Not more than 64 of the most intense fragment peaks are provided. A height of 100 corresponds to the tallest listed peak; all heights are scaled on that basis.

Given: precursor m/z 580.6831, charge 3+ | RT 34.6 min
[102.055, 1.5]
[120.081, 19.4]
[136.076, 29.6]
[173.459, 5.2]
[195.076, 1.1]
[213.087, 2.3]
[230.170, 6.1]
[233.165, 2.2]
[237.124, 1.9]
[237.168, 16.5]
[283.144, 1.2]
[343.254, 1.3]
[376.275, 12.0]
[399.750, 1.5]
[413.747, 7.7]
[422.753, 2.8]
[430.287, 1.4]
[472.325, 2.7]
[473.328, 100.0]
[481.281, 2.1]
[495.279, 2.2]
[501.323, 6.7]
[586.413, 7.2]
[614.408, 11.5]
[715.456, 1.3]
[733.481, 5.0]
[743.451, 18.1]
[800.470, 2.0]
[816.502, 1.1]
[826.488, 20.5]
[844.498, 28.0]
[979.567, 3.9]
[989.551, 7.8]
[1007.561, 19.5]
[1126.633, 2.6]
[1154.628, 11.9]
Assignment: (+229.16)-LSALETYFIPK(+229.16), very strong
Formula: C78[13C]8H136N14[15N]2O21; Monoisotopic mass: 1739.0275 Da; Share of listed intensity explained: 90%; Backbone bonds with an ion: 10 of 10; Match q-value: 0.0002; Source protein: Dynein axonemal heavy chain 2 (DNAH2, Q9P225); Position in protein: 4078-4088; Protein's organism: Homo sapiens; Stretches of unproven order: none
What each peak is: 473.328 is y2; 136.076 is immonium Y; 844.498 is b6; 826.488 is b6-H2O; 1007.561 is b7; 120.081 is immonium F; 743.451 is b5; 237.168 is y2^2; 376.275 is y1; 1154.628 is b8; 614.408 is b4; 989.551 is b7-H2O; 586.413 is y3; 501.323 is b3; 230.170 is tag ion; 733.481 is y4; 979.567 is a7; 1126.633 is y7; 102.055 is immonium E; 430.287 is b2; 715.456 is a5; 343.254 is b1; 816.502 is a6

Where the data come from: The sample analysed here came from Homo sapiens. Recorded for this sample: material: sperm from semen; clinical group: normal. Protease: trypsin. The instrument was Orbitrap Fusion, and the fragmentation method was HCD.